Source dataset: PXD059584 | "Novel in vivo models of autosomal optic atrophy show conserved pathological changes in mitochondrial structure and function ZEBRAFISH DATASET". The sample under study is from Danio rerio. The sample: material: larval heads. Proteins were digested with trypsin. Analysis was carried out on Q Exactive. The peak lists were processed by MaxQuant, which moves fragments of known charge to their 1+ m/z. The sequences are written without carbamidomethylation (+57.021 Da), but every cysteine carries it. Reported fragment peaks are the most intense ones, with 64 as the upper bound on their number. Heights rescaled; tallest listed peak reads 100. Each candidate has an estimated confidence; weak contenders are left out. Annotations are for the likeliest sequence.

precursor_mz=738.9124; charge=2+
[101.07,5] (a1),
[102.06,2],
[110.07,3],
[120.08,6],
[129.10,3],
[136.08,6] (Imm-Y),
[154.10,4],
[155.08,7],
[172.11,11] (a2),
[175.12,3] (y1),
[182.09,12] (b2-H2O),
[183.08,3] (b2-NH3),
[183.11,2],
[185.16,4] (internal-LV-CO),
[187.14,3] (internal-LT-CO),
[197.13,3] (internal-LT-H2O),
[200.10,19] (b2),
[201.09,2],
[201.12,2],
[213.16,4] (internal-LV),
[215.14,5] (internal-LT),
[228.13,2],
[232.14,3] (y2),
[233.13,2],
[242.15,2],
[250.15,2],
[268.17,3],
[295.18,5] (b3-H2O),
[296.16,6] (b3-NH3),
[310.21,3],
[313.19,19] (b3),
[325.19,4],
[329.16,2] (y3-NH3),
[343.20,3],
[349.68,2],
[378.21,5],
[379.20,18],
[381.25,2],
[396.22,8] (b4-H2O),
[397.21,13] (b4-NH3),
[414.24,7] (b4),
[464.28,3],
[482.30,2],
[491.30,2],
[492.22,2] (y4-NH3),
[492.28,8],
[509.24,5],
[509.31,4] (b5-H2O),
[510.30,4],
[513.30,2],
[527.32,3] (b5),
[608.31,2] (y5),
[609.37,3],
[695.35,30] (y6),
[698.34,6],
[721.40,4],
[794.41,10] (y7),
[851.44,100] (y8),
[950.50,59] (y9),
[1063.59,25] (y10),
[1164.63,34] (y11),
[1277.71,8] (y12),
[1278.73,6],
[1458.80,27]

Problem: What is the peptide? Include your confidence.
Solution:
#1 QALTLVGVSVYNGR: firm

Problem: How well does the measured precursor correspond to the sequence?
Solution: Calculation gives m/z 738.9121, hence an error of +0.4 ppm.

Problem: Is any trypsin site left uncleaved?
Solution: Count: 0.

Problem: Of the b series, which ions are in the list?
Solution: b2, b3, b4 and b5.

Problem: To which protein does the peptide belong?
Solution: Apolipoprotein Bb, tandem duplicate 1 isoform X1 (apobb.1, A0A8M2B7H0), residues 264 to 277.